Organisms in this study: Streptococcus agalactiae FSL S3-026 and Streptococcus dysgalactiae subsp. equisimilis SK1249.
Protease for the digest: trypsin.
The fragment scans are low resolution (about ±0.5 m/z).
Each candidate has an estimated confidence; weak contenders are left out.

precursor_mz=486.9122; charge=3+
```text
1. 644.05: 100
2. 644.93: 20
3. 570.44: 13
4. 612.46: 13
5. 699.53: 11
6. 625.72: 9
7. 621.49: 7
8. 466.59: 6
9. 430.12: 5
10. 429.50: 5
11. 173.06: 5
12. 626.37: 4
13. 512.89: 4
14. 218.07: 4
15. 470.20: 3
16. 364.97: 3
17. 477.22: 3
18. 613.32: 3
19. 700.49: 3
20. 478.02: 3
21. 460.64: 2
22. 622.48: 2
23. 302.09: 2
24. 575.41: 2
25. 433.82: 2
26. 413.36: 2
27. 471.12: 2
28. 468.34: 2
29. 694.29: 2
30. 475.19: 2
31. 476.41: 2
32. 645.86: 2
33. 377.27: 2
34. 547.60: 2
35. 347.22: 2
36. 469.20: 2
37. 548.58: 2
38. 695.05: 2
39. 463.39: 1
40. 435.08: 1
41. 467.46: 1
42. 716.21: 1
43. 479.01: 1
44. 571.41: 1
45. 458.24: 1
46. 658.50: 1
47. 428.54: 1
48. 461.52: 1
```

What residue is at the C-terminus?
Lysine, symbol K.

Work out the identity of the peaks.
y2 218.07, y5 575.41, y7(2+) 413.36, y8(2+) 477.22, y9(2+) 512.89, y10(2+) 570.44, y11(2+) 644.05, b2 173.06, b11(2+) 621.49, b3-H2O 302.09, b11-H2O(2+) 612.46

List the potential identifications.
- ATFDAQHLIDEAK (99%)

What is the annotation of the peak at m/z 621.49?
You are looking at b11(2+) at m/z 621.49, which corresponds to the first 11 residues (ATFDAQHLIDE), charge 2+.